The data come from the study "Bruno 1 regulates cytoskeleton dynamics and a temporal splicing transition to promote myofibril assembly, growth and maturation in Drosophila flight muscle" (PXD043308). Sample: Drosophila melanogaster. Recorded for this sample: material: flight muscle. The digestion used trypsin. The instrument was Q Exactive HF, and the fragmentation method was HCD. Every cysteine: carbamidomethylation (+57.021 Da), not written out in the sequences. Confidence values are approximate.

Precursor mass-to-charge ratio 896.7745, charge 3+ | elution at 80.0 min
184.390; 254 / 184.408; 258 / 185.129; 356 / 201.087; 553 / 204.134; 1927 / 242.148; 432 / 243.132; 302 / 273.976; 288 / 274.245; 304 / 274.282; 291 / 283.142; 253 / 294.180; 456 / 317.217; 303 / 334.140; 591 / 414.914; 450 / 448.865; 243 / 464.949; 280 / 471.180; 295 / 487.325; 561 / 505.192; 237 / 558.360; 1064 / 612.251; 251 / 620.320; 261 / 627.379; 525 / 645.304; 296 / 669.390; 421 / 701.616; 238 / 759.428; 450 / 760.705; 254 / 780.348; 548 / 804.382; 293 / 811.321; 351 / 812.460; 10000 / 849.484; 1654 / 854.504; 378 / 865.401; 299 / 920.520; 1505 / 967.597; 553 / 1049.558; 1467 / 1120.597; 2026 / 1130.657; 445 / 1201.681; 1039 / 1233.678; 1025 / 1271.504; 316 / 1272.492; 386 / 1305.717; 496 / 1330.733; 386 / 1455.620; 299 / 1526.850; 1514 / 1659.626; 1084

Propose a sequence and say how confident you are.
  GEFYNEASNMQLAIAEAYQAGLIGK (confidence 0.99)

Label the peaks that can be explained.
mz,ion
204.134,y2
242.148,internal-AGL
317.217,y3
334.140,b3
487.325,y5
558.360,y6
669.390,y7-NH3
811.321,b7
849.484,y8
920.520,y9
1049.558,y10
1120.597,y11
1233.678,y12
1271.504,b11
1455.620,b13
Probably mixed in: GLPPVEAYLNIPELIR [z=2] - y5 627.379, y7 854.504, y8 967.597, y9 1130.657, y11 1330.733, y13 1526.850